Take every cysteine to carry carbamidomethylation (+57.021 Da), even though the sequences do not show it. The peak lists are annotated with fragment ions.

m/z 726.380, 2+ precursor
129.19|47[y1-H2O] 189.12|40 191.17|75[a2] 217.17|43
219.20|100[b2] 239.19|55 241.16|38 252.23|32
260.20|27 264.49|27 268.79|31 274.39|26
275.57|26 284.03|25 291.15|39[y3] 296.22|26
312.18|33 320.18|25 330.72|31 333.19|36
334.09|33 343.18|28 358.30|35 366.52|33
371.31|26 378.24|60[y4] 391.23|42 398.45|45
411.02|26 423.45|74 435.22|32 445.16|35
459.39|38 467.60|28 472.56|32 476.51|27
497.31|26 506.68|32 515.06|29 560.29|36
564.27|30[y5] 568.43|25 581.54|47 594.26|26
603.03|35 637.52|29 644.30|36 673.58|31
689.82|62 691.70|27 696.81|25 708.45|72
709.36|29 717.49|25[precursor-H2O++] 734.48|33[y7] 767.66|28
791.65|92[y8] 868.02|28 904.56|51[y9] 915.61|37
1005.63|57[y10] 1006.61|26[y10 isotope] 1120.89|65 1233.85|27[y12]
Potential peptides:
#1 AFIDTLGGLWSSGK (99%)
Explained intensity: 27%
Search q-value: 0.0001
From protein: NAD(P)H dehydrogenase (quinone) (DR_A0214, Q9RYU4)
Organism: Deinococcus radiodurans
Residues the ladder does not order: A1-F2, I3-D4, G8-L9, S12-K14

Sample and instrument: The peptides result from digestion with trypsin. Spectra were acquired by HCD fragmentation. Fragment masses are of low resolution, good to about 0.5 m/z.